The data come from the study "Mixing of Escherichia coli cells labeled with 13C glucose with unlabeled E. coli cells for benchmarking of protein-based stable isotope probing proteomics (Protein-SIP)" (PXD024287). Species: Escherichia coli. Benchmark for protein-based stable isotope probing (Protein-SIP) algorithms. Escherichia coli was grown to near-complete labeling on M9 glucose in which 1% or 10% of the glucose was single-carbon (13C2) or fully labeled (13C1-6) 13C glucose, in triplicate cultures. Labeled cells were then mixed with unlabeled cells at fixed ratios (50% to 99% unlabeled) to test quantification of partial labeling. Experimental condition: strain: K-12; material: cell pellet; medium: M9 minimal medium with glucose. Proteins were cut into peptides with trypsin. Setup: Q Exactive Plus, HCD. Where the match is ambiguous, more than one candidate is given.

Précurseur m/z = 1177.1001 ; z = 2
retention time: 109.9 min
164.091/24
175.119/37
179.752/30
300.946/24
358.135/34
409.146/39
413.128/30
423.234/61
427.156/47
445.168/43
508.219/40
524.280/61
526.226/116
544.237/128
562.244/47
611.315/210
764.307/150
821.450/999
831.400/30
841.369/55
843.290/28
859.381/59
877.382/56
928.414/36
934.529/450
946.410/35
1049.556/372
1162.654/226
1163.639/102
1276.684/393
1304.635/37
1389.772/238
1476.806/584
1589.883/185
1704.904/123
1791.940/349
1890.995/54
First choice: SGGSSSVSDISLNLDLPLSTTFR
How sure: confident
Cleavages seen: 15 of 22
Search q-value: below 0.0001
Observed mass: 2352.186 Da
Residues the ladder does not order: S1-S6, P17-L18, T21-F22
Fragment ions: 175.119 -> y1 | 358.135 -> b5-H2O | 423.234 -> y3 | 445.168 -> b6-H2O | 524.280 -> y4 | 544.237 -> b7-H2O | 562.244 -> b7 | 611.315 -> y5 | 764.307 -> b9 | 821.450 -> y7 | 859.381 -> b10-H2O | 877.382 -> b10 | 934.529 -> y8 | 946.410 -> b11-H2O | 1049.556 -> y9 | 1162.654 -> y10 | 1276.684 -> y11 | 1304.635 -> b14 | 1389.772 -> y12 | 1476.806 -> y13 | 1589.883 -> y14 | 1704.904 -> y15 | 1791.940 -> y16 | 1890.995 -> y17